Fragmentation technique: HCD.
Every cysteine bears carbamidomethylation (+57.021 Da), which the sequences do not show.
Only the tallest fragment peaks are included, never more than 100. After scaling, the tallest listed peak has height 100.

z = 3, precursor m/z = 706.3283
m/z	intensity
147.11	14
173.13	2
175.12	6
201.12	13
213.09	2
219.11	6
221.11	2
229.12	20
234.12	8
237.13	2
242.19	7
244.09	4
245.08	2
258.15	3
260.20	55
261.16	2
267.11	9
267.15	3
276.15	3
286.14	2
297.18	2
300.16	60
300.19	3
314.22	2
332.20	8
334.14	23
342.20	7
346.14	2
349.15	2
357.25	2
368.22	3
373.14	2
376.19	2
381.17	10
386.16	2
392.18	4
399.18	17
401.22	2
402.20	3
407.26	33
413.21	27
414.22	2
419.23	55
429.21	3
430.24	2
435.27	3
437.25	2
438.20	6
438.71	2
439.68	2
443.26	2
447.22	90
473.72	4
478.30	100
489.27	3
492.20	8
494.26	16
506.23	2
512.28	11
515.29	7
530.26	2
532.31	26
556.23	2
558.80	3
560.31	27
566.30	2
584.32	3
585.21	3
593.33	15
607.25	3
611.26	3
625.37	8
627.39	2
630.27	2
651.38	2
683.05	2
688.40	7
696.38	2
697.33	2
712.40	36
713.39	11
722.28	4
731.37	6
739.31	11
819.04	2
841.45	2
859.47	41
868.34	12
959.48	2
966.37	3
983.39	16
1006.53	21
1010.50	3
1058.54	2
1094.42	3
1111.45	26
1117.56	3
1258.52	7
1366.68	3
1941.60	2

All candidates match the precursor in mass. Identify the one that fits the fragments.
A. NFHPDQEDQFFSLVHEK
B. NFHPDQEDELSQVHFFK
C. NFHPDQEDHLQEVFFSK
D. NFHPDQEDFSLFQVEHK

A
Matched b and y ions by option: 18 for A, 7 for B, 7 for C and 10 for D.

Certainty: 99%
Identified fragments: [(147.11, "y1"), (234.12, "a2"), (258.15, "y2-H2O"), (276.15, "y2"), (381.17, "b3-H2O"), (399.18, "b3"), (413.21, "y3"), (430.24, "y7++"), (437.25, "internal SLVH"), (492.20, "b8++"), (512.28, "y4"), (556.23, "b9++"), (558.80, "y9-H2O++"), (611.26, "b5"), (625.37, "y5"), (712.40, "y6"), (722.28, "b6-NH3"), (739.31, "b6"), (841.45, "y7-H2O"), (859.47, "y7"), (868.34, "b7"), (966.37, "b8-NH3"), (983.39, "b8"), (1006.53, "y8"), (1094.42, "b9-NH3"), (1111.45, "b9"), (1117.56, "y9-NH3"), (1258.52, "b10")]